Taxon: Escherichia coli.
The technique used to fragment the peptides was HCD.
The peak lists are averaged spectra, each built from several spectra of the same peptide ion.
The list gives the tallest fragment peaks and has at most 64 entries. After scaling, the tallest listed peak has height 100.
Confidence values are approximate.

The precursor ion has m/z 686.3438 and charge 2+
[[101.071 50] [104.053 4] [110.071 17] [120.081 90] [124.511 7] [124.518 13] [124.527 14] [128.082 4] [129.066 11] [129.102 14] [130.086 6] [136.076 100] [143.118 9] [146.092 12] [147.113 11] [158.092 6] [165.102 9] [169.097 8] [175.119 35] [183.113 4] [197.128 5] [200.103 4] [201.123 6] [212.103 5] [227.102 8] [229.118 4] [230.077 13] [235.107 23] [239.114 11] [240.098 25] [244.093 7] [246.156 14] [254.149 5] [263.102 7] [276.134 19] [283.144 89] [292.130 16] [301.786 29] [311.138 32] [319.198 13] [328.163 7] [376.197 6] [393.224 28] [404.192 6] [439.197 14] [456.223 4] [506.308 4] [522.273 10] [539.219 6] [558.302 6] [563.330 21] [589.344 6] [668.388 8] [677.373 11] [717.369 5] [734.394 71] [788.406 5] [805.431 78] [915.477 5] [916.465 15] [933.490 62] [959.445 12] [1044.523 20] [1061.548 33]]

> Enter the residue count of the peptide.
Residues: 12.

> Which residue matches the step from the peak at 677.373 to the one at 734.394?
Measured gap 57.021 versus residue mass 57.021: a match to glycine (G).

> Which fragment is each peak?
136.076: imm. Y | 120.081: imm. F | 283.144: a2 | 805.431: y8 | 734.394: y7 | 933.490: y9 | 101.071: imm. Q | 175.119: y1 | 1061.548: y10 | 311.138: b2 | 393.224: y3 | 563.330: y5 | 1044.523: y10-NH3 | 276.134: internal FQ | 916.465: y9-NH3 | 246.156: y2 | 439.197: b3 | 677.373: y6 | 129.066: internal AG | 328.163: internal QQA | 376.197: y3-NH3 | 404.192: internal FQQ | 158.092: y1-NH3 | 717.369: y7-NH3 | 788.406: y8-NH3 | 200.103: internal QA | 506.308: y4

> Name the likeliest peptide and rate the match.
#1 YFQQAGNGIFAR - 0.99

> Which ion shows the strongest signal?
What appears at m/z 136.076 is imm. Y, namely the immonium ion of tyrosine.

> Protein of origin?
Aspartate carbamoyltransferase catalytic subunit (pyrB, P0A786), residues 286 to 297.

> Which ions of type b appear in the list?
b2 and b3.

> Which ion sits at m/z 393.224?
Peak at m/z 393.224, assigned y3: the last 3 residues (FAR), charge 1+.